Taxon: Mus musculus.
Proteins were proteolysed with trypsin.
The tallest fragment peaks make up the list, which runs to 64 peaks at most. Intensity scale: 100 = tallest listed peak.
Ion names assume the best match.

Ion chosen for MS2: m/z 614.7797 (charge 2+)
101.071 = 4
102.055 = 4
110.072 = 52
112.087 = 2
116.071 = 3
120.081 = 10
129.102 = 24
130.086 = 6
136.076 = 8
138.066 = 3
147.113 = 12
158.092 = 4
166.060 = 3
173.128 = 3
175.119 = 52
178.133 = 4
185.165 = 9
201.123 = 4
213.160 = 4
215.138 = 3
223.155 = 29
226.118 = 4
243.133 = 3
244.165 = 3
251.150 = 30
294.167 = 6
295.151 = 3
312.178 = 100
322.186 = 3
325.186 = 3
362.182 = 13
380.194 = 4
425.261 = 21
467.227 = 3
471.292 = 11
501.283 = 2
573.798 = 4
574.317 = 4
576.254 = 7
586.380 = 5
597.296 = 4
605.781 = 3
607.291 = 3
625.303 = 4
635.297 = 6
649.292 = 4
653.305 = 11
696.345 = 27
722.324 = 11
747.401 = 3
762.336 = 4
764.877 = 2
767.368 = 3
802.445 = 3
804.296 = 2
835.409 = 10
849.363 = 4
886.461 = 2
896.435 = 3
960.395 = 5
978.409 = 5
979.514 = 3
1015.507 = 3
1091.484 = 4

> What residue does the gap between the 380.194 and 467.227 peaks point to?
They sit 87.033 apart, and that matches serine (S) (residue mass 87.032).

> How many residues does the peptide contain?
9 amino acid residues.

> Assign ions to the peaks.
| m/z | ion |
|---|---|
| 175.119 | y1 +R |
| 312.178 | y2 +H |
| 425.261 | y3 +I |
| 576.254 | y4 +C(triox) |
| 762.336 | y5 +W |
| 849.363 | y6 +S |
| 978.409 | y7 +E |
| 1091.484 | y8 +L |
| 251.150 | b2 +HL |
| 380.194 | b3 +E |
| 467.227 | b4 +S |
| 653.305 | b5 +W |
| 804.296 | b6 +C(triox) |
| 158.092 | y1-NH3 |
| 294.167 | y2-H2O |
| 295.151 | y2-NH3 |
| 960.395 | y7-H2O |
| 362.182 | b3-H2O |
| 635.297 | b5-H2O |
| 223.155 | a2 |
| 605.781 | precursor-H2O++ |
| 215.138 | int. LE-CO |
| 243.133 | int. LE |
| 102.055 | E immonium |
| 110.072 | H immonium |
| 112.087 | R-NH3 immonium |

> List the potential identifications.
HLESWC(triox)IHR
ID confidence: probable
Next best: none